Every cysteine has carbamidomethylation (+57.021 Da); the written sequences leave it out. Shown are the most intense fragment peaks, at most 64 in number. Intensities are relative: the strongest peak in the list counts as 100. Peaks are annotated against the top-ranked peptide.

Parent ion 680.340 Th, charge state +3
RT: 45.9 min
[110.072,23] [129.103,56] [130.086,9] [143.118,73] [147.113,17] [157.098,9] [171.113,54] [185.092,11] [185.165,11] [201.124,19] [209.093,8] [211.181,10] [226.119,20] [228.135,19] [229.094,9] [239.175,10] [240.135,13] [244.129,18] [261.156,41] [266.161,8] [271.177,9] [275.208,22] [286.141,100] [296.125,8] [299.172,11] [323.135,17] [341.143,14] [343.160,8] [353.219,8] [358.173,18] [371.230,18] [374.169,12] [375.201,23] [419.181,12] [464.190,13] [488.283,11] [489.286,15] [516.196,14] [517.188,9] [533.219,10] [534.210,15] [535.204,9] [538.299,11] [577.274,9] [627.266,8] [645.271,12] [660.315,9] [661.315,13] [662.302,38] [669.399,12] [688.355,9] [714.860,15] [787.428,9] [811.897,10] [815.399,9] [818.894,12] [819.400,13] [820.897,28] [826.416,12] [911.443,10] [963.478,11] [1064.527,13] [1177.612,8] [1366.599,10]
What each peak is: y1 at 147.113, y2 at 275.208, y7 at 826.416, y8 at 963.478, y9 at 1064.527, y10 at 1177.612, y13^2+ at 714.860, y15^2+ at 820.897, b2 at 171.113, b3 at 286.141, y1-18 at 129.103, y1-17 at 130.086, y15-18^2+ at 811.897, a2 at 143.118, internal-PDGGH at 464.190, internal-PDGGHL at 577.274, Imm-H at 110.072
Proposed peptide: GLDLPDGGHLTHGFMTDKK, confident
Modifications: none
Calculated mass: 2037.9942 Da
Explained intensity: 43%
Bonds covered: 10 of 18
Protein match: Serine hydroxymethyltransferase, cytosolic (SHMT1, P34896)
Location: 140-158
Organism: Homo sapiens
Measured neutral mass: 2037.998 Da
Order taken from the database: G1-L2, P5-D6, G7-H9, G13-D17

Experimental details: Source species: Homo sapiens. The peptide ions were fragmented by HCD.